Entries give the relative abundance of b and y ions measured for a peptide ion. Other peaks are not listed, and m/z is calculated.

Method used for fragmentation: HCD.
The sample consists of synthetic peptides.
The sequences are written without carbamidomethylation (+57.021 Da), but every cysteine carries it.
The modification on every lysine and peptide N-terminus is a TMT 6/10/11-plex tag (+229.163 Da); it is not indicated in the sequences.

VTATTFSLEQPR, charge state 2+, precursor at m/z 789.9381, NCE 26
175.1190 8 y1
272.1717 25 y2
329.2386 100 b1
400.2303 56 y3
430.2863 31 b2
501.3234 29 b3
529.2729 7 y4
602.3711 20 b4
642.3569 5 y5
703.4188 17 b5
729.3890 12 y6
850.4872 14 b6
876.4574 13 y7
937.5192 19 b7
977.5051 17 y8
1050.6033 10 b8
1078.5527 25 y9
1149.5898 25 y10
1179.6459 51 b9
1250.6376 90 y11
1307.7045 30 b10

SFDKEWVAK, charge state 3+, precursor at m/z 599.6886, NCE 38
317.2022 23 b1
376.2757 100 y1
447.3128 72 y2
464.2707 11 b2
468.7814 8 b4++
533.3027 64 b5++
546.3813 43 y3
579.2976 89 b3
609.8842 92 y6++
626.3423 43 b6++
667.3976 17 y7++
675.8765 34 b7++
711.3951 25 b8++
732.4606 36 y4
740.9318 17 y8++
861.5032 15 y5

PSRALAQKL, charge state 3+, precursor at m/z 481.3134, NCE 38
132.1019 15 y1
285.6817 46 b3++
321.2003 10 b4++
377.7423 12 b5++
414.2550 18 b2
477.2901 24 b7++
489.3598 100 y2
558.3585 10 y8++
570.3561 9 b3
617.4184 70 y3
688.4555 79 y4
801.5396 21 y5
825.5144 7 b6
872.5767 16 y6
953.5730 15 b7

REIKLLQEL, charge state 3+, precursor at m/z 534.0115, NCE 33
606.4156 100 b6++
670.4449 100 b7++
734.9662 50 b8++

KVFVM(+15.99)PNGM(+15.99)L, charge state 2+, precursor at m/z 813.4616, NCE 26
279.1373 15 y2
336.1588 10 y3
450.2017 3 y4
540.3380 100 b5++
547.2545 90 y5
587.4281 29 b1
588.8644 4 b6++
645.8859 63 b7++
674.3966 79 b8++
686.4965 23 b2
694.2899 12 y6
747.9143 76 b9++
793.3583 2 y7
833.5649 35 b3
932.6334 69 b4
1039.4951 2 y9
1079.6687 75 b5
1290.7644 6 b7
1347.7859 4 b8

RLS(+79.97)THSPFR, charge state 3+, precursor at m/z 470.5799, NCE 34
175.1190 98 y1
193.6393 34 b1++
210.1237 3 y3++
250.1813 8 b2++
322.1692 12 y5++
333.6805 7 b3++
384.2043 4 b4++
386.2713 10 b1
419.2401 96 y3
452.7338 7 b5++
496.2498 8 b6++
499.3554 7 b2
506.2722 100 y4
618.3104 8 b8++
643.3311 40 y5
744.3787 27 y6

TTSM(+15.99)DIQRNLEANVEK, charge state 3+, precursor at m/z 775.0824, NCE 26
331.2179 7 b1
376.2757 20 y1
505.3183 13 y2
589.8055 7 b8++
718.4297 7 y4
767.8903 20 b11++
771.9437 100 y11++
781.3599 33 b5
789.4668 20 y5
909.9645 7 b14++
974.4858 13 b15++
997.0147 7 y15++

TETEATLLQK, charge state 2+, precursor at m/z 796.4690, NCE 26
331.2179 45 b1
376.2757 100 y1
460.2605 82 b2
504.3343 92 y2
561.3082 28 b3
617.4184 74 y3
690.3508 75 b4
730.5024 36 y4
761.3879 44 b5
831.5501 54 y5
862.4355 53 b6
902.5872 63 y6
975.5196 74 b7
1031.6299 26 y7
1088.6036 84 b8
1132.6775 70 y8
1216.6622 53 b9
1261.7201 36 y9